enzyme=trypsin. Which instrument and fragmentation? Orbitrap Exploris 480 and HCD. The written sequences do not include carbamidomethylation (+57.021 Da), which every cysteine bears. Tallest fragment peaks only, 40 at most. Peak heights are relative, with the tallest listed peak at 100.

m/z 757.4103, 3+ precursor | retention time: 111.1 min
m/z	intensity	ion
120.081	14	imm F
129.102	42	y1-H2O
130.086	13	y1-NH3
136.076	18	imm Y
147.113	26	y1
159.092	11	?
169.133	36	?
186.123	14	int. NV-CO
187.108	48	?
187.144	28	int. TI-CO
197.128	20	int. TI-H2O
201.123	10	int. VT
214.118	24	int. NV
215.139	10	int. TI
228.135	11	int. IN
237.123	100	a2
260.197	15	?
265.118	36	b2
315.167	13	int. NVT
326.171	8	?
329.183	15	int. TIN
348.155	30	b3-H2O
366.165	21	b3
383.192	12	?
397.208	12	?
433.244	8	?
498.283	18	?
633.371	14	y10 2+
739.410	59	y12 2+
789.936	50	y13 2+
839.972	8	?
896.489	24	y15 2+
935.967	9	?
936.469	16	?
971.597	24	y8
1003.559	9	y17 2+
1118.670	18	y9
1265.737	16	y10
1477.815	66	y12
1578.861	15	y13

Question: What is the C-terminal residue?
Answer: Lysine [K].

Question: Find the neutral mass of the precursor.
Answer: The neutral mass is 2269.209 Da, from (m/z − 1.00728) × 3.

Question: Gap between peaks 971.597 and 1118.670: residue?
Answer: It works out to 147.073, which fits phenylalanine (F) (residue mass 147.068).

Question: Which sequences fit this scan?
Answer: TYTINVTPDFFSQLRVLQK (prob. 98%)

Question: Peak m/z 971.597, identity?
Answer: The annotation at m/z 971.597 is y8, which stands for the last 8 residues (SQLRVLQK), charge 1+.

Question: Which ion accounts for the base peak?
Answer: You are looking at a2 at m/z 237.123, which corresponds to the first 2 residues (TY), charge 1+, minus CO.

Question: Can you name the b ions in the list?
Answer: b2 and b3.